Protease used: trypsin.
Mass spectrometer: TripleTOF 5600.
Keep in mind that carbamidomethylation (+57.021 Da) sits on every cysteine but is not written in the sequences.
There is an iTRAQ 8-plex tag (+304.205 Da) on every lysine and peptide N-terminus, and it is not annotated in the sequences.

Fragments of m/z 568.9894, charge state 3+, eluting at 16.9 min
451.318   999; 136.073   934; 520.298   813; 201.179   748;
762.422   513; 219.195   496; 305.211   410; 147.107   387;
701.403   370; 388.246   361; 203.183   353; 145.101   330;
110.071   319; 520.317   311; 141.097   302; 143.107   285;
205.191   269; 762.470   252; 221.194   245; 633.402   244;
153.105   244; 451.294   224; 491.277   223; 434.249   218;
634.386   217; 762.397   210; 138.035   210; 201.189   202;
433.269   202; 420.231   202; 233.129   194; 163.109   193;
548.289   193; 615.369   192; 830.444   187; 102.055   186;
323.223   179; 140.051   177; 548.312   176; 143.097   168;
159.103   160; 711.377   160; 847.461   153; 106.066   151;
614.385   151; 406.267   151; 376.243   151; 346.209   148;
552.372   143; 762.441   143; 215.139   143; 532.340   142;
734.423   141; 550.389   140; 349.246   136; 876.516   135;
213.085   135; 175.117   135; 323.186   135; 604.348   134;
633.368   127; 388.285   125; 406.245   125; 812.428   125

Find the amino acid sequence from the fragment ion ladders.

The neutral mass is 1703.946 Da for the 3+ precursor at m/z 568.9894.

y ladder, starting at 19.018 for water plus a proton, read from the C-terminus:
y1 451.318: +432.300 = K(+304.21)
y2 614.385: +163.067 = Y
y3 701.403: +87.018 = S
y4 830.444: +129.041 = E
Spacing between the final y ion and MH+: 874.51 = residues not identified by this step

Beginning at a proton (1.007), read the b ions from the N-terminus:
b1 406.267: +405.260 = T with the terminal +304.21
b2 520.298: +114.031 = N
b4 762.422: +242.124 = a gap, perhaps E + L/I

Given the precursor mass, the b ion at 762.422 and the y ion at 830.444 break bonds that are 113.09 apart: L/I

These steps get as far as TN{242.124}LESYK, leaving the gaps open. Each L may be isoleucine.

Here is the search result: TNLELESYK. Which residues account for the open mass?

242.124 = LE (calculated 242.127)
Total: 1703.956 Da calculated, 1703.946 Da from the precursor.

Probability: 0.99
Labelled peaks: y1 (451.32) | immonium Y (136.07) | b2 (520.30) | b4 (762.42) | cleaved tag (305.21) | y3 (701.40) | b3-18 (615.37) | y4 (830.44) | immonium E (102.06) | y2 (614.39) | b1 (406.27) | a4 (734.42) | y4-18 (812.43)